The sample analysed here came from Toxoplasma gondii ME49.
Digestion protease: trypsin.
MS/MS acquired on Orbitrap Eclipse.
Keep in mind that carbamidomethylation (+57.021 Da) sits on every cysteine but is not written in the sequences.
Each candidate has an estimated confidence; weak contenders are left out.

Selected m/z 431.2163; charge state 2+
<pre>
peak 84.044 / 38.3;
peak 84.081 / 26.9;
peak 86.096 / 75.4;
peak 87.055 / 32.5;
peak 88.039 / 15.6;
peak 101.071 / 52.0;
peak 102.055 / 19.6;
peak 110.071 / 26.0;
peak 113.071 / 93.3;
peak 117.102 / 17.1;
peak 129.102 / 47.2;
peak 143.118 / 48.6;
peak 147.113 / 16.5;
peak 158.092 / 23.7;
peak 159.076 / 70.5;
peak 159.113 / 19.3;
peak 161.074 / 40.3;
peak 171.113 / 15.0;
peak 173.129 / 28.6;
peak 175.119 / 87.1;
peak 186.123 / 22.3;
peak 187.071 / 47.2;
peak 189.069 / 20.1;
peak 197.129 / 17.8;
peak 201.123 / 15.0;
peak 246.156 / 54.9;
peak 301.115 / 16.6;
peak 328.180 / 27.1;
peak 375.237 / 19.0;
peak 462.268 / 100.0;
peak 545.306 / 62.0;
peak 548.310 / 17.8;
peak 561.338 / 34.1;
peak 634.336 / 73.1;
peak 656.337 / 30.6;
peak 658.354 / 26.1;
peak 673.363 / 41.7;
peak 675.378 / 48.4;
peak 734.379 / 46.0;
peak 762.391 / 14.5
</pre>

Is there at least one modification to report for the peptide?
No, none to report.

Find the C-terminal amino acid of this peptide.
R (arginine).

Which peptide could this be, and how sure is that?
GMQLGEAR
Certainty: 0.98

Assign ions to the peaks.
y1: 175.12
y2: 246.16
y5: 545.31
y6: 673.36
b2: 189.07
y1-NH3: 158.09
y6-NH3: 656.34
y6-H2O++: 328.18
a2: 161.07
imm E-H2O: 84.04
imm L/I: 86.10
imm Q: 101.07
imm E: 102.06

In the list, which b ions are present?
b2.